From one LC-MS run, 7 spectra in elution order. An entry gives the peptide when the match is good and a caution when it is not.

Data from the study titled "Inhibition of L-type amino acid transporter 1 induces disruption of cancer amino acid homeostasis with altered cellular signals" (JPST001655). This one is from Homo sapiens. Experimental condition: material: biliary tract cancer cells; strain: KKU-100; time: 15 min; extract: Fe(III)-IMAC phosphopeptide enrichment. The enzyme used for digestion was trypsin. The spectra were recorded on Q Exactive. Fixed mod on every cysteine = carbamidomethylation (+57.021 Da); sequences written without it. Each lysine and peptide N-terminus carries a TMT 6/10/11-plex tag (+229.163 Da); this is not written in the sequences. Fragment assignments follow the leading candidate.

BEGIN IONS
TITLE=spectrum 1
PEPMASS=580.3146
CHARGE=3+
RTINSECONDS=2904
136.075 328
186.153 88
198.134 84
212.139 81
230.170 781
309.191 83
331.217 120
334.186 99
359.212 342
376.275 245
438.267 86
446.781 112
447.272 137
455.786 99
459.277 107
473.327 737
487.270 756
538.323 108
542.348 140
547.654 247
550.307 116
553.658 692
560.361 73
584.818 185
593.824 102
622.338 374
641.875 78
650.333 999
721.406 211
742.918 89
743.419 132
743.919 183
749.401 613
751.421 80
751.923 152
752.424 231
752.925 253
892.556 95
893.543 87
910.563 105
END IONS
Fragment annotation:
- 136.075: immonium Y
- 230.170: cleaved tag
- 331.217: a1
- 359.212: b1
- 376.275: y1
- 446.781: y6-H3PO4^2+
- 459.277: a2
- 473.327: y2
- 487.270: b2
- 542.348: y3-H3PO4
- 547.654: precursor-H3PO4^3+
- 550.307: b7^2+
- 584.818: b8-H3PO4^2+
- 622.338: a3
- 641.875: y9-H3PO4^2+
- 650.333: b3
- 721.406: a4
- 749.401: b4
- 892.556: y6-H3PO4
Best match: EQYVPPRS(ph)PK
How sure: high
Modifications: phosphorylation on S8; Theoretical neutral mass: 1737.9221 Da; Bond coverage: 7 of 9

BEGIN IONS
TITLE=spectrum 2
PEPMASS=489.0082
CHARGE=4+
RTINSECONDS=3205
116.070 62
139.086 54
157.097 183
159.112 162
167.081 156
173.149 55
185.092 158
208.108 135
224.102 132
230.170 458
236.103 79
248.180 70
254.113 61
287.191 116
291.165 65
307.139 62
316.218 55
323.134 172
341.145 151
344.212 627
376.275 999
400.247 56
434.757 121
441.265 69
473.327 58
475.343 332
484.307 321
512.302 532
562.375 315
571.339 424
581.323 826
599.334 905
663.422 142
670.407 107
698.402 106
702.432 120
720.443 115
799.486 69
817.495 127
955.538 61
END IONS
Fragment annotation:
- 157.097: int(PS-CO)
- 167.081: int(PS-H2O)
- 185.092: int(PS)
- 230.170: cleaved tag
- 287.191: b1
- 316.218: a2
- 344.212: b2
- 376.275: y1
- 400.247: y6-H2O^2+
- 441.265: b3
- 475.343: y2
- 484.307: a4
- 512.302: b4
- 562.375: y3
- 571.339: a5
- 581.323: b5-H2O
- 599.334: b5
- 663.422: y4
- 670.407: a6
- 698.402: b6
- 702.432: y5-H2O
- 720.443: y5
- 799.486: y6-H2O
- 817.495: y6
Best match: GGPASVPSSS(ph)PGTSVK
How sure: medium
Next best: GGPASVPS(ph)SSPGTSVK, very low; GGPASVPSS(ph)SPGTSVK, very low

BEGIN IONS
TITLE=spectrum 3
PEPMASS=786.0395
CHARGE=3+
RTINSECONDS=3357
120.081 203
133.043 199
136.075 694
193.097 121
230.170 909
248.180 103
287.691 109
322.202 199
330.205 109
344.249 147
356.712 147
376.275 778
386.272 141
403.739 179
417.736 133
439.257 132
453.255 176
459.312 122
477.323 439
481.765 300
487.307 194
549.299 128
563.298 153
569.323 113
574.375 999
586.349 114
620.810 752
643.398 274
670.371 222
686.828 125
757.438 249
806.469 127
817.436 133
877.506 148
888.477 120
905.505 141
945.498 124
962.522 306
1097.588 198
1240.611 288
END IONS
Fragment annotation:
- 120.081: immonium F
- 133.043: immonium C(cam)
- 136.075: immonium Y
- 230.170: cleaved tag
- 287.691: y3^2+
- 322.202: y4-H3PO4^2+
- 376.275: y1
- 386.272: b1
- 417.736: b5^2+
- 453.255: b6^2+
- 459.312: y2-H2O
- 477.323: y2
- 481.765: b7^2+
- 563.298: b8^2+
- 569.323: b3-NH3
- 574.375: y3
- 586.349: b3
- 620.810: b9^2+
- 643.398: y4-H3PO4
- 670.371: b4-NH3
- 757.438: y5-H3PO4
- 817.436: b5-NH3
- 877.506: a6
- 888.477: b6-NH3
- 905.505: b6
- 945.498: b7-NH3
- 962.522: b7
- 1240.611: b9
Best match: RAETFAGYDCTNS(ph)PTK
How sure: high
Modifications: phosphorylation on S13; Theoretical neutral mass: 2355.0972 Da; Bond coverage: 10 of 15

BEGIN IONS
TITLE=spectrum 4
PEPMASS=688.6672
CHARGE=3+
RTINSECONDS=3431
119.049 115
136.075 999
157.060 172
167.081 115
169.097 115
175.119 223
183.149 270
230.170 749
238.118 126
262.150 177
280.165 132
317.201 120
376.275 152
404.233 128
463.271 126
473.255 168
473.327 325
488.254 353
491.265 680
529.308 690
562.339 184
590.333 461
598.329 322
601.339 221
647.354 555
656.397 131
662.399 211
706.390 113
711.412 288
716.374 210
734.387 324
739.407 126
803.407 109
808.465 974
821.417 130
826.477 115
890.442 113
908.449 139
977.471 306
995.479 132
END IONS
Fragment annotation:
- 136.075: immonium Y
- 169.097: int(PA)
- 175.119: y1
- 230.170: cleaved tag
- 262.150: y2
- 317.201: b1
- 404.233: b2
- 463.271: a3
- 473.255: b3-H2O
- 491.265: b3
- 529.308: y5
- 562.339: a4
- 590.333: b4
- 598.329: y6-H3PO4
- 647.354: b5
- 706.390: a6
- 711.412: y7-H3PO4
- 716.374: b6-H2O
- 734.387: b6
- 803.407: b7-H2O
- 808.465: y8-H3PO4
- 821.417: b7
- 890.442: b8-H2O
- 908.449: b8
- 977.471: b9-H2O
- 995.479: b9
Best match: SSSVGSSSSYPIS(ph)PAVSR
How sure: high
Modifications: phosphorylation on S13; Theoretical neutral mass: 2062.9775 Da; Bond coverage: 12 of 17

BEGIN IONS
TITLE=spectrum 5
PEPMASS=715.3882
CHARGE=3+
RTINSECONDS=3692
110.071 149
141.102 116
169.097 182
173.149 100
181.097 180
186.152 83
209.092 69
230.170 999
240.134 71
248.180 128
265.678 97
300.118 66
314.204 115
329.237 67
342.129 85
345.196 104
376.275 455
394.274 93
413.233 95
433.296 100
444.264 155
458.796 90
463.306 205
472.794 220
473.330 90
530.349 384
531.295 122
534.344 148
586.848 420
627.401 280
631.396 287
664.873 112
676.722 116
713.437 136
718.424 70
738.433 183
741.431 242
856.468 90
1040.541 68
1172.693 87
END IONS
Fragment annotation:
- 230.170: cleaved tag
- 345.196: b1
- 376.275: y1
- 463.306: y2
- 472.794: b4^2+
- 534.344: y3
- 586.848: b6^2+
- 631.396: y4
- 664.873: b8-H3PO4^2+
- 718.424: y5
- 1172.693: b6
Best match: DKIELDSS(ph)SPASK
How sure: low
Next best: DKIELDS(ph)SSPASK, low

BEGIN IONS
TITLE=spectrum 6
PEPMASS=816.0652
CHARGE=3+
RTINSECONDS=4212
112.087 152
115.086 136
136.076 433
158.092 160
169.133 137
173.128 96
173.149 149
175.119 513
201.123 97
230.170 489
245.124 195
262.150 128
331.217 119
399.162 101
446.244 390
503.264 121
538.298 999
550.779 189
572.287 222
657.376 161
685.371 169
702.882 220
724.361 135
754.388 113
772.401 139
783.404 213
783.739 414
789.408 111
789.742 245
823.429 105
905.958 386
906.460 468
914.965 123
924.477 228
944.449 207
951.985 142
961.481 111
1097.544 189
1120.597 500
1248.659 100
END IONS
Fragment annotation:
- 112.087: immonium R-NH3
- 136.076: immonium Y
- 158.092: y1-NH3
- 173.128: int(IS-CO)
- 175.119: y1
- 201.123: int(IS)
- 230.170: cleaved tag
- 245.124: y2-NH3
- 262.150: y2
- 331.217: b1
- 446.244: b2
- 503.264: b3
- 538.298: y4
- 550.779: b9-H3PO4^2+
- 572.287: b4-H3PO4
- 685.371: b5-H3PO4
- 702.882: y12^2+
- 724.361: y6
- 772.401: b6-H3PO4
- 783.404: precursor-H3PO4^3+
- 783.739: precursor-H3PO4^3+ iso1
- 823.429: y7
- 905.958: b16-H3PO4^2+
- 906.460: y8-H2O
- 924.477: y8
- 944.449: b8-H3PO4
- 951.985: y18-H3PO4^2+
- 1120.597: y10
- 1248.659: y11
Best match: TDGS(ph)ISGDRQPVTVADYISR
How sure: medium
Next best: TDGSIS(ph)GDRQPVTVADYISR, very low

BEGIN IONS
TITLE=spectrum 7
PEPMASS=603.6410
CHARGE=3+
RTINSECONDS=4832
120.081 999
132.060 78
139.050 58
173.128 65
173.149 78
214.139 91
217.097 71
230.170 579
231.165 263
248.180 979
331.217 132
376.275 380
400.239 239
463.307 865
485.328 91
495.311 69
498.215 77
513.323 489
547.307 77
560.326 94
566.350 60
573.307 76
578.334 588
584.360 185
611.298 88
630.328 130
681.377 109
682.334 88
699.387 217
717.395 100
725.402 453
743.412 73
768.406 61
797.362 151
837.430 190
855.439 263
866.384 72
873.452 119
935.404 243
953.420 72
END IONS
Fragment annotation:
- 120.081: immonium F
- 230.170: cleaved tag
- 331.217: b1
- 376.275: y1
- 400.239: b2-H3PO4
- 463.307: y2
- 498.215: b2
- 513.323: b3-H3PO4
- 560.326: y3-H2O
- 578.334: y3
- 584.360: b4-H3PO4
- 611.298: b3
- 682.334: b4
- 699.387: b5-H3PO4
- 725.402: y4
- 797.362: b5
- 866.384: b6-H2O
- 873.452: b7-H3PO4
- 953.420: b7-H2O
Best match: TS(ph)LADSSIFDSK
How sure: high
Modifications: phosphorylation on S2; Theoretical neutral mass: 1807.9011 Da; Bond coverage: 9 of 11